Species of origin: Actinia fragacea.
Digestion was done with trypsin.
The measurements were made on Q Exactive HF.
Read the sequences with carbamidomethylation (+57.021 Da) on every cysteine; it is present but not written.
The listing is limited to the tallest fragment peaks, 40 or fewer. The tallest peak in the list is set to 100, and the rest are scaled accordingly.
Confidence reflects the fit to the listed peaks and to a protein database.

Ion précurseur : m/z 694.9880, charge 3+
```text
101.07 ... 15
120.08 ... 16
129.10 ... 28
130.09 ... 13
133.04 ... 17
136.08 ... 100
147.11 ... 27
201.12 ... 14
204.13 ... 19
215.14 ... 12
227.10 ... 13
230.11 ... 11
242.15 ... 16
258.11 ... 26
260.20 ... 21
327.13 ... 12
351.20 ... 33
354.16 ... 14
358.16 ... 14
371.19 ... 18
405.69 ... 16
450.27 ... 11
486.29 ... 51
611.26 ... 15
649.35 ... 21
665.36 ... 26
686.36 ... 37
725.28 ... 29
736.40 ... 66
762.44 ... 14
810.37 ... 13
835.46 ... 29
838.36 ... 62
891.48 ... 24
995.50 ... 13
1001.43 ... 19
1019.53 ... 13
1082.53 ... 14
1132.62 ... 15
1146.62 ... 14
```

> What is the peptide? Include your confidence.
ASEHDQGLYSCVATNVFGK [0.99]

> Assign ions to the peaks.
101.07 → imm. Q
120.08 → imm. F
129.10 → y1-H2O
130.09 → y1-NH3
133.04 → imm. C(cam)
136.08 → imm. Y
147.11 → y1
204.13 → y2
351.20 → y3
450.27 → y4
665.36 → y6
725.28 → b7
736.40 → y7
810.37 → a8
835.46 → y8
838.36 → b8
995.50 → y9
1001.43 → b9
1082.53 → y10

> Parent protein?
Sushi, von Willebrand factor type A, EGF and pentraxin domain-containing protein 1-like (LOC116291843, A0A6P8HQJ2, Actinia tenebrosa), residues 989 to 1007.

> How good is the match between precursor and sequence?
Calculation gives m/z 694.9898, hence an error of -2.6 ppm.